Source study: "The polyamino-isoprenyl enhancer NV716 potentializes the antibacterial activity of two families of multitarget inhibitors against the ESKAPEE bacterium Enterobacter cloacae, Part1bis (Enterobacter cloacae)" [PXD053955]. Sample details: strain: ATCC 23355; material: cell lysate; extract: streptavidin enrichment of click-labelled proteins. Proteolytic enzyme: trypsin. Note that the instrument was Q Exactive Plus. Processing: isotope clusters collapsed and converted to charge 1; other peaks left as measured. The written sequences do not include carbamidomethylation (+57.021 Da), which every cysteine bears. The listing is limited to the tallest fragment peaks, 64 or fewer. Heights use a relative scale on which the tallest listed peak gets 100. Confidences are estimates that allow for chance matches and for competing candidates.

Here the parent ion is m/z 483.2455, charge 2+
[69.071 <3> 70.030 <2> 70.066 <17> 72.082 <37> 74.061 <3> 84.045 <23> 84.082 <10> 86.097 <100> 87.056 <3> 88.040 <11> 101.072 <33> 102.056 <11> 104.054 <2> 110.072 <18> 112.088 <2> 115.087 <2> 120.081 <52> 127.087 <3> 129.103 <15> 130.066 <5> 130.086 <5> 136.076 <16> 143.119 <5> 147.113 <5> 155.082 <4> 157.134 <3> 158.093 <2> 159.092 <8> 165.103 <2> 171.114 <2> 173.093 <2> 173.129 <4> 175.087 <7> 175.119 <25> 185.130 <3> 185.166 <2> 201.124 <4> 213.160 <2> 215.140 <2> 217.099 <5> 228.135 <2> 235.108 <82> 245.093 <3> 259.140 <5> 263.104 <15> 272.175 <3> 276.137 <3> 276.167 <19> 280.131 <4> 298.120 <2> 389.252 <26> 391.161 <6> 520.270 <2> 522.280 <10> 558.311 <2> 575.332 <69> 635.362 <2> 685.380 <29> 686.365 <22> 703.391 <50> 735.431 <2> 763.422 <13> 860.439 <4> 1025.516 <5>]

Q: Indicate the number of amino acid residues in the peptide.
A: A total of 7 residues.

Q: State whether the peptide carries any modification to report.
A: Nope.

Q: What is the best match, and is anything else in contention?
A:
#1 DFQWLTR - almost certain

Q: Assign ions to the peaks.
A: 175.119 (y1+), 276.167 (y2+), 389.252 (y3+), 575.332 (y4+), 703.391 (y5+), 263.104 (b2+), 391.161 (b3+), 158.093 (y1-NH3+), 259.140 (y2-NH3+), 558.311 (y4-NH3+), 685.380 (y5-H2O+), 686.365 (y5-NH3+), 245.093 (b2-H2O+), 88.040 (a1+), 235.108 (a2+), 215.140 (internal LT), 276.137 (internal FQ), 74.061 (immonium T), 84.045 (immonium Q-NH3), 86.097 (immonium L/I), 101.072 (immonium Q), 112.088 (immonium R-NH3), 120.081 (immonium F), 159.092 (immonium W)

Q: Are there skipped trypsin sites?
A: No site was missed.

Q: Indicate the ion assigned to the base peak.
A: The ion immonium L/I accounts for m/z 86.097: the immonium ion of leucine or isoleucine.

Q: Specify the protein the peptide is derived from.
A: Nuclease SbcCD subunit C (sbcC, A0ABD0BTI2), residues 245 to 251; number of other genes with the same peptide: 2.

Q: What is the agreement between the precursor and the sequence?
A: Against the calculated m/z of 483.2456, the error is -0.2 ppm.